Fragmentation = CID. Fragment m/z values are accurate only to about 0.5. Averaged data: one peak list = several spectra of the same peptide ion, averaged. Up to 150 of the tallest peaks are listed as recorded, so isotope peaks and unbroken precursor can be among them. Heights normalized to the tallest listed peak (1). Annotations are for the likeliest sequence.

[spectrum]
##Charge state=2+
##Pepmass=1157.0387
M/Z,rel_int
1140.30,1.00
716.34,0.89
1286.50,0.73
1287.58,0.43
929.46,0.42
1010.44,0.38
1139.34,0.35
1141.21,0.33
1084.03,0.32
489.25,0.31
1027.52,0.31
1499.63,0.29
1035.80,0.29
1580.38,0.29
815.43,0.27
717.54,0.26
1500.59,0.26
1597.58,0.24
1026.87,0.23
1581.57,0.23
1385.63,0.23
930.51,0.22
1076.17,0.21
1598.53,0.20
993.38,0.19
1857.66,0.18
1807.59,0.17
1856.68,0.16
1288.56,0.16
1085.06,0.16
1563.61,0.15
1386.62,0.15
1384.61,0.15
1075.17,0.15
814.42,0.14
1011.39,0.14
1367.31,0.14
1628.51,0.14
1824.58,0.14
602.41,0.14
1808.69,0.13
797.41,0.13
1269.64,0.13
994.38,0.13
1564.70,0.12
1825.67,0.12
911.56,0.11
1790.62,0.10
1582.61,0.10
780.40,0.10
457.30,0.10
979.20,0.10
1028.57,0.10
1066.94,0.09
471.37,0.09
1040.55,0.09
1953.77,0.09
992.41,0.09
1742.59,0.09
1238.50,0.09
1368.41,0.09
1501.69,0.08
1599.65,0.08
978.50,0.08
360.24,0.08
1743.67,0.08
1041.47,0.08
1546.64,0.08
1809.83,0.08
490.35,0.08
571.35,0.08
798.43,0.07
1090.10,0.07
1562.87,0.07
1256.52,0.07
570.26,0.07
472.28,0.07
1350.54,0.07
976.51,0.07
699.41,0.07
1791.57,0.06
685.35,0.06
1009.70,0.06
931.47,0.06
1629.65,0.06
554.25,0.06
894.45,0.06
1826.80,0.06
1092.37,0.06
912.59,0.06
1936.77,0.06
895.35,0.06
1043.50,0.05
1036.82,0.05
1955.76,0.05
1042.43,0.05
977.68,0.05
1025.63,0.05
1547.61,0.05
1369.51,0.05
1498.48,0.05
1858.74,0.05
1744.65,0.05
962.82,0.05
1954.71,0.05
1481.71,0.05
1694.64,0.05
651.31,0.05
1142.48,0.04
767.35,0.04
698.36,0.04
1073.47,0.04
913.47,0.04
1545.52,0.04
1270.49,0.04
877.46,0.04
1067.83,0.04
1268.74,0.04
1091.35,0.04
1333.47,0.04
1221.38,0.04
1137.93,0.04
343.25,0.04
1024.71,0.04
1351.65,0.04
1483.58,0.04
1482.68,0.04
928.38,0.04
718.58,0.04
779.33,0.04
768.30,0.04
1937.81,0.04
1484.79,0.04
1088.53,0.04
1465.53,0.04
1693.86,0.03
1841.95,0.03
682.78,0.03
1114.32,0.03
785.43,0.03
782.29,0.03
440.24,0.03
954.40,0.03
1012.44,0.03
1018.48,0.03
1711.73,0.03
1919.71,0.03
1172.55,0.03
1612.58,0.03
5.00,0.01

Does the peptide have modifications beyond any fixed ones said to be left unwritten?
No reportable modification.

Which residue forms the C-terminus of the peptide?
Lysine, written K.

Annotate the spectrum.
360.24 is y3 +NVK, 489.25 is y4 +E, 602.41 is y5 +I, 716.34 is y6 +N, 815.43 is y7 +V, 929.46 is y8 +N, 1172.55 is y10 +NE, 1286.50 is y11 +N, 1385.63 is y12 +V, 1499.63 is y13 +N, 1856.68 is y16 +NNE, 978.50 is y17++ +V, 457.30 is b4, 685.35 is b6 +NN, 814.42 is b7 +E, 928.38 is b8 +N, 1027.52 is b9 +V, 1384.61 is b12 +NNE, 1498.48 is b13 +N, 1597.58 is b14 +V, 1711.73 is b15 +N, 1953.77 is b17 +IE, 698.36 is y6-H2O, 797.41 is y7-H2O, 1040.55 is y9-H2O, 1269.64 is y11-NH3, 1481.71 is y13-H2O, 440.24 is b4-NH3, 554.25 is b5-NH3, 1010.44 is b9-NH3, 1238.50 is b11-NH3, 1694.64 is b15-NH3, 1936.77 is b17-NH3, 490.35 is y4 isotope, 930.51 is y8 isotope, 1011.39 is b9-NH3 isotope, 1028.57 is b9 isotope, 1270.49 is y11-NH3 isotope, 1287.58 is y11 isotope, 1386.62 is y12 isotope, 1500.59 is y13 isotope, 1598.53 is b14 isotope, 1857.66 is y16 isotope, 1954.71 is b17 isotope

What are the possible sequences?
NENVNNENVNNENVNIENVK
Probability: 0.99
Next best: none in contention

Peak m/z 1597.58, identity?
Peak m/z 1597.58 -> b14: the first 14 residues (NENVNNENVNNENV), charge 1+.